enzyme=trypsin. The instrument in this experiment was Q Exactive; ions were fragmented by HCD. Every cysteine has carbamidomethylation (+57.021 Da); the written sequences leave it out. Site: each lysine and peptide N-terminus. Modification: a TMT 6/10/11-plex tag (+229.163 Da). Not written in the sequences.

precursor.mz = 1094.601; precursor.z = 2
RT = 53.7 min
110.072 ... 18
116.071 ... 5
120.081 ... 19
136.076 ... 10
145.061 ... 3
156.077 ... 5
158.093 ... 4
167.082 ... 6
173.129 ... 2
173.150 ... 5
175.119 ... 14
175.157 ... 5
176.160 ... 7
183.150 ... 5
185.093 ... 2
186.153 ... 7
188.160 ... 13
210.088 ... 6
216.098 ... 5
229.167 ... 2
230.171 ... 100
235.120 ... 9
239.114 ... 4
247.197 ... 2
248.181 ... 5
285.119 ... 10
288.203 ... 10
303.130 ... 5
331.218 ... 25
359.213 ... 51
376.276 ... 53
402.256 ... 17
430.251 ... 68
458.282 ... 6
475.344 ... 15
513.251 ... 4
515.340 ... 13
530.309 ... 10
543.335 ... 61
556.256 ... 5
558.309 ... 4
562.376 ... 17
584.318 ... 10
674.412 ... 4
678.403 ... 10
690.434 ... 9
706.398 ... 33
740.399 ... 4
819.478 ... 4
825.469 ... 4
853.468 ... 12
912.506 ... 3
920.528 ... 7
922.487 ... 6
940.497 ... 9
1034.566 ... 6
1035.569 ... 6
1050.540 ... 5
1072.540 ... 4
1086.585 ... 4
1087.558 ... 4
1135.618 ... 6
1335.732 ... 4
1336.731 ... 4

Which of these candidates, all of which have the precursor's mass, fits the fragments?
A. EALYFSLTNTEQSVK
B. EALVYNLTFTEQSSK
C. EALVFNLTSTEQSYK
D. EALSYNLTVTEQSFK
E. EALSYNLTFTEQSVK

Candidate A.

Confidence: 99%
Explained peaks: y1 (376.276), y2 (475.344), y3 (562.376), y4 (690.434), y5 (819.478), y6 (920.528), y7 (1034.566), y8 (1135.618), y10 (1335.732), b1 (359.213), b2 (430.251), b3 (543.335), b4 (706.398), b5 (853.468), b6 (940.497), b6-H2O (922.487), b7-H2O (1035.569), a1 (331.218), a2 (402.256), a3 (515.340), a4 (678.403), a5 (825.469), a6 (912.506), int. TN (216.098), imm(F) (120.081), imm(Y) (136.076), intact tag (230.171), y10 isotope (1336.731)